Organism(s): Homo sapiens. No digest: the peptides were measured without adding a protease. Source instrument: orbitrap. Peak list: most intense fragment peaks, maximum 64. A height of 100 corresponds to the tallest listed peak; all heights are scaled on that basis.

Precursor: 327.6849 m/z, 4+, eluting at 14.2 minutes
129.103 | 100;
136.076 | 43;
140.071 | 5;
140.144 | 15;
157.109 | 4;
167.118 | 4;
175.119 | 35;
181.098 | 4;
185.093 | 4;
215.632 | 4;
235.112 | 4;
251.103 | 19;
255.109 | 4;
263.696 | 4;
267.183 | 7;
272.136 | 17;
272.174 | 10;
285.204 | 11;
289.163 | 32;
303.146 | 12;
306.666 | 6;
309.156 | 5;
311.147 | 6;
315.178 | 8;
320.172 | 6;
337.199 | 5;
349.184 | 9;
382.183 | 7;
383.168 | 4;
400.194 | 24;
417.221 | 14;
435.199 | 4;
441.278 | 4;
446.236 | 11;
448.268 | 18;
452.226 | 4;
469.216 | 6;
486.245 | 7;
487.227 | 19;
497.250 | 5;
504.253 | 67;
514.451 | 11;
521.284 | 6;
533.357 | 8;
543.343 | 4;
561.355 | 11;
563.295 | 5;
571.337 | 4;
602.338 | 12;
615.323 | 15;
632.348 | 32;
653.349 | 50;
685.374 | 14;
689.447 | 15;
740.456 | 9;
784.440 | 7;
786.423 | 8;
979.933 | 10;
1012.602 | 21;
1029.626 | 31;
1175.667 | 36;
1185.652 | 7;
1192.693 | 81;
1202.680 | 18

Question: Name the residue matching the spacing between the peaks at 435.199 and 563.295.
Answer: The match is lysine (K): gap 128.096, residue mass 128.095.

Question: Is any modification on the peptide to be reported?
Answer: The answer is no.

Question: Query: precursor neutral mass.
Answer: Taking the proton mass 1.00728 off the m/z and then multiplying by 4 gives 1306.710 Da.

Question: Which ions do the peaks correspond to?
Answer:
y9 1192.693
y4 504.253
immonium Y 136.076
y9-NH3 1175.667
y1 175.119
y5 632.348
y2 289.163
y8 1029.626
y3-NH3 400.194
y8-NH3 1012.602
y4-NH3 487.227
a2 251.103
internal-YRK 448.268
y2-NH3 272.136
y5-NH3 615.323
y3 417.221
internal-RK 285.204
internal-YRKI 561.355
y4-H2O 486.245
internal-YR 320.172
b4 563.295
y1-H2O 157.109
b3 435.199

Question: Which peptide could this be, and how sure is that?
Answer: DYRKIKSQNR
Confidence: almost certain, 99%

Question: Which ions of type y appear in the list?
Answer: y1, y2, y3, y4, y5, y8 and y9.

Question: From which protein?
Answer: Pre-mRNA-splicing factor 38A (PRPF38A, Q8NAV1), residues 126 to 135.